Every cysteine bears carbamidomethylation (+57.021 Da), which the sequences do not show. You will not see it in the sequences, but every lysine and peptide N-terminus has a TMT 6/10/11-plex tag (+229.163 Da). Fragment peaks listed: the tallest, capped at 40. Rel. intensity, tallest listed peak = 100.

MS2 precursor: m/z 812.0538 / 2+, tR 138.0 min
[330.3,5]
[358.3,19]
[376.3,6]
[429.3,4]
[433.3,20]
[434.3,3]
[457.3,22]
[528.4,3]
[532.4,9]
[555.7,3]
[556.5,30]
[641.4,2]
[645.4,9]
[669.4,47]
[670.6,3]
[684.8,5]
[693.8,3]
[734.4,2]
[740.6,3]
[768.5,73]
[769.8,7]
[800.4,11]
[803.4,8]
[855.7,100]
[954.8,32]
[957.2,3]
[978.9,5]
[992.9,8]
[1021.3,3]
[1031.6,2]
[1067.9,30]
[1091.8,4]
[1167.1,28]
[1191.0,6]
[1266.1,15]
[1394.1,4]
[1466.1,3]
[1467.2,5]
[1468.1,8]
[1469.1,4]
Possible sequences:
1. QVVIVPILVGK: 99%
Modified residues: only the fixed ones; Formula: C72[13C]8H141N15[15N]2O17; Error: +1.8 ppm; Intensity explained: 87%; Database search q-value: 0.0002; Protein match: proline--tRNA ligase (PAPYR_8004, A0ABQ8UBN1); Location: 374-384; Organism: Paratrimastix pyriformis; Observed mass: 1622.093 Da; Order taken from the database: P6-I7
Peak labels: 376.3 y1 | 433.3 y2 | 532.4 y3 | 645.4 y4 | 855.7 y6 | 954.8 y7 | 1067.9 y8 | 1167.1 y9 | 1266.1 y10 | 358.3 b1 | 457.3 b2 | 556.5 b3 | 669.4 b4 | 768.5 b5 | 978.9 b7 | 1091.8 b8 | 1191.0 b9 | 330.3 a1 | 429.3 a2 | 528.4 a3 | 641.4 a4 | 803.4 p-H2O++ | 434.3 y2 13C | 670.6 b4 13C

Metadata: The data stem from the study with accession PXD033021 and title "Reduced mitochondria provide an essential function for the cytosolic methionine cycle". The biological material was derived from Paratrimastix pyriformis. Proteolytic enzyme: trypsin. These are CID spectra acquired on Orbitrap Fusion. Fragment masses are of low resolution, good to about 0.5 m/z.